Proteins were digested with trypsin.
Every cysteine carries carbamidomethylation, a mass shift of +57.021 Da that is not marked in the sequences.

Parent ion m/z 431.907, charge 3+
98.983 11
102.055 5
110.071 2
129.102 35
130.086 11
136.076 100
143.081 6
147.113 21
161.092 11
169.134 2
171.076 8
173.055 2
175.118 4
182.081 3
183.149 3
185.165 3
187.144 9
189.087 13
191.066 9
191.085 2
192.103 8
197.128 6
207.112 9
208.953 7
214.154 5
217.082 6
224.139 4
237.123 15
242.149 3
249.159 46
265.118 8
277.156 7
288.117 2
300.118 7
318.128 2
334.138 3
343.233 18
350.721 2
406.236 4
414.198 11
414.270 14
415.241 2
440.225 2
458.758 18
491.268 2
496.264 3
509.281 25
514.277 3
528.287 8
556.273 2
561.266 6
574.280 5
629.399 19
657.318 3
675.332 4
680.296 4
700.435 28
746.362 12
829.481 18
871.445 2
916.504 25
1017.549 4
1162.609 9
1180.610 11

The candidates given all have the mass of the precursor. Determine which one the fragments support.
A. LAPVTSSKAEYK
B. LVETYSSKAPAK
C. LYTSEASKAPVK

The answer is LYTSEASKAPVK, option C. Matching the b and y ions to the spectrum gives 2 for A, 2 for B and 14 for C.

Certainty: 0.99
Annotation: 102.055 -> E immonium, 129.102 -> y1-H2O, 130.086 -> y1-NH3, 136.076 -> Y immonium, 147.113 -> y1, 161.092 -> int(TS-CO), 169.134 -> int(PV-CO), 171.076 -> int(TS-H2O), 189.087 -> int(TS), 197.128 -> int(PV), 217.082 -> int(SE), 237.123 -> int(YT-CO), 249.159 -> a2, 265.118 -> int(YT), 277.156 -> b2, 288.117 -> int(SEA), 300.118 -> int(TSE-H2O), 318.128 -> int(TSE), 343.233 -> y3, 350.721 -> y7 2+, 406.236 -> y8-H2O 2+, 414.270 -> y4, 415.241 -> y8 2+, 458.758 -> y9 2+, 509.281 -> y10 2+, 629.399 -> y6, 700.435 -> y7, 829.481 -> y8, 916.504 -> y9, 1017.549 -> y10, 1162.609 -> y11-H2O, 1180.610 -> y11